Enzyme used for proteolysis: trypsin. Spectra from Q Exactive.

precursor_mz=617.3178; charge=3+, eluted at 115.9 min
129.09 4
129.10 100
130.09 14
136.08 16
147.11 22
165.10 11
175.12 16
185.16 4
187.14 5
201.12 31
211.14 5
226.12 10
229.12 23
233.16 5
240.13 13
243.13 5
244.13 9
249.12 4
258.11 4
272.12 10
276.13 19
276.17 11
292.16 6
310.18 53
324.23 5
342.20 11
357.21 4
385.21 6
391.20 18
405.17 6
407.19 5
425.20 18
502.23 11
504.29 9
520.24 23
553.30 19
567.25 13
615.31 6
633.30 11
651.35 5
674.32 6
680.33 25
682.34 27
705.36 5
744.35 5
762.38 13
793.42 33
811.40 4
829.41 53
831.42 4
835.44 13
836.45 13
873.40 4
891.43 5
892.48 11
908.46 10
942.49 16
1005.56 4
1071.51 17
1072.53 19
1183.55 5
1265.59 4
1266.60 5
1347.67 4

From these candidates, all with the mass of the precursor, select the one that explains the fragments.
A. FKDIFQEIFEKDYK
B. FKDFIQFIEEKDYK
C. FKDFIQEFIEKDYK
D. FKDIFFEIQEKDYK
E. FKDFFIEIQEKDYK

Which one? A, FKDIFQEIFEKDYK. Ion matches (b and y): 12 for A, 8 for B, 10 for C, 9 for D and 7 for E.

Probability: 99%
Ion assignments:
- y1-H2O, 129.10
- y2, 310.18
- y6, 829.41
- y5, 682.34
- int(FEKD), 520.24
- y1, 147.11
- y4, 553.30
- b3, 391.20
- y3, 425.20
- Imm-Y, 136.08
- y7, 942.49
- y1-NH3, 130.09
- b6-NH3, 762.38
- b2, 276.17
- b7, 908.46
- b4-NH3^2, 244.13
- b4, 504.29
- int(FQE), 405.17
- y2-H2O, 292.16
- y3-H2O, 407.19
- b7-NH3, 891.43
- b5, 651.35
- y6-H2O, 811.40
- int(KDI), 357.21